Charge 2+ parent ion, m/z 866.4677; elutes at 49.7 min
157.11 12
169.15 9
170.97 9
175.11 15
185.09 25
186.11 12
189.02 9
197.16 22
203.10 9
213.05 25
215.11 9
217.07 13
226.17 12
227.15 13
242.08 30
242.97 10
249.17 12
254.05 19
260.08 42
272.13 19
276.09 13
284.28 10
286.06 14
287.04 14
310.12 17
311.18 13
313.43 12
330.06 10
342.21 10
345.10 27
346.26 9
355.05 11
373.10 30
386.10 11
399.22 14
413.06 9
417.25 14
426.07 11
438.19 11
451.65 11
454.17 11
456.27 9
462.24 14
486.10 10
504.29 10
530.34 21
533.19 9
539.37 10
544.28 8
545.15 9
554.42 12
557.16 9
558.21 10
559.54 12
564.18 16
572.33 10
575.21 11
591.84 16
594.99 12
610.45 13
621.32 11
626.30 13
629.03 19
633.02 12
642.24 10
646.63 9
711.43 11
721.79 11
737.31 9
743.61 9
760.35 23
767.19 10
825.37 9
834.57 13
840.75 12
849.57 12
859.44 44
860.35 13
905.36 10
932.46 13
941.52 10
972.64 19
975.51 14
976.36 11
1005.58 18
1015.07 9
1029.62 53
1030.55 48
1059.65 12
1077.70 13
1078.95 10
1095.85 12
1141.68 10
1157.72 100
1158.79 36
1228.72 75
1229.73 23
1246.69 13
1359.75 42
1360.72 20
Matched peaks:
  157.11 y(1)-H2O
  170.97 b(2)-H2O
  175.11 y(1)
  189.02 b(2)
  242.08 b(3)-H2O
  260.08 b(3)
  373.10 b(4)
  504.29 b(5)
  530.34 y(4)
  557.16 b(6)-H2O
  575.21 b(6)
  760.35 y(6) or b(8)
  859.44 y(7)
  860.35 y(7) iso1
  972.64 y(8) or b(10)
  1029.62 y(9)
  1157.72 y(10)
  1158.79 y(10) iso1
  1228.72 y(11)
  1229.73 y(11) iso1
  1359.75 y(12)
  1360.72 y(12) iso1
Sequence: TSALMAQGIVTEEILR (99%)
Mods: none; Monoisotopic mass: 1730.9237 Da; Mass error: -1.6 ppm; Bonds covered: 9 of 15; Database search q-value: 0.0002; Source protein: DNA-(apurinic or apyrimidinic site) lyase (Ccel_3329, B8I162); Protein positions: 188-203; Taxon: Ruminiclostridium cellulolyticum; Measured neutral mass: 1730.921 Da; Residues the ladder does not order: T1-S2, G8-I9, V10-E12, E13-L15

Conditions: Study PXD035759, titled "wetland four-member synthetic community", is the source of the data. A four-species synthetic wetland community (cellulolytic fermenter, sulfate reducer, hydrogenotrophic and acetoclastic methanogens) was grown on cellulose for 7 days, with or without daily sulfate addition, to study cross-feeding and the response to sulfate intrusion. Recorded for this sample: organism: Ruminiclostridium cellulolyticum + Desulfovibrio vulgaris + Methanospirillum hungatei + Methanosaeta concilii; strain: H10 + Hildenborough + JF-1 + GP6; material: cells (quad-culture cell pellet); medium: modified VM medium with 10 g/L cellulose. The peptides result from digestion with trypsin. Instrument used: LTQ Orbitrap Elite. Fragmentation used: HCD. Fragment tolerance: 0.5 m/z.